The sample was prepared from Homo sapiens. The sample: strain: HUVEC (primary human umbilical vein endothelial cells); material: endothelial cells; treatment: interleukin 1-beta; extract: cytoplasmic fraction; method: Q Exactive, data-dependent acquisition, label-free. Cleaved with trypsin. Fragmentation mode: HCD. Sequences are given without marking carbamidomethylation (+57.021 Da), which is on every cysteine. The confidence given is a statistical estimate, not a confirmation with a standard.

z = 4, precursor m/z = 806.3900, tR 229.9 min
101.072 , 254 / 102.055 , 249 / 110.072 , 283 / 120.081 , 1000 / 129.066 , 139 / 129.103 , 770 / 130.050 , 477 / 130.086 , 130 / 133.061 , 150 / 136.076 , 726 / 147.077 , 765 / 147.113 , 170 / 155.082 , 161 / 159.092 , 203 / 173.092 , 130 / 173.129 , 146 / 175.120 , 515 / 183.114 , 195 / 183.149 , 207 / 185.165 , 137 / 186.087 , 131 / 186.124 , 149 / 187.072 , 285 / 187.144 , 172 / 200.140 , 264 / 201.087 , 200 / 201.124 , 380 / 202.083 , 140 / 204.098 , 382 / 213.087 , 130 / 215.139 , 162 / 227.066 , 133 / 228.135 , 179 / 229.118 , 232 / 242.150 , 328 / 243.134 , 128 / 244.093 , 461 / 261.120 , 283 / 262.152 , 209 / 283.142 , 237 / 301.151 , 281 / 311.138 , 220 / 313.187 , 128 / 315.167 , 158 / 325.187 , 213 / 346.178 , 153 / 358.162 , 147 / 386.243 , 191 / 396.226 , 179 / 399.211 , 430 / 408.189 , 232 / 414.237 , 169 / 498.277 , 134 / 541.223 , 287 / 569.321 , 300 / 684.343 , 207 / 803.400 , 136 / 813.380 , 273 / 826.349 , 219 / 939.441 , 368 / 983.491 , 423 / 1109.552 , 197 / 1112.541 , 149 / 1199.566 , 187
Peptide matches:
1. (-17.03)-QDAKDPTSLLGVLQAEADSTSEGLEDAVHSR | secure, 99%
Modified residues: cyclisation to pyroglutamate on the N-terminus; Intensity explained: 33%; Bonds covered: 15 of 30; Taxon: Homo sapiens; Measured neutral mass: 3221.531 Da
Identified fragments: 175.120: y1; 399.211: y3; 983.491: y9; 939.441: b9; 569.321: y5; 541.223: b5; 110.072: immonium H; 813.380: y7; 101.072: immonium Q; 102.055: immonium E; 408.189: b4-18; 826.349: b8; 262.152: y2; 684.343: y6; 1109.552: b11; 1199.566: y11; 315.167: DAK internal; 1112.541: y10; 358.162: LED internal; 498.277: y4; 227.066: b2; 313.187: LQA internal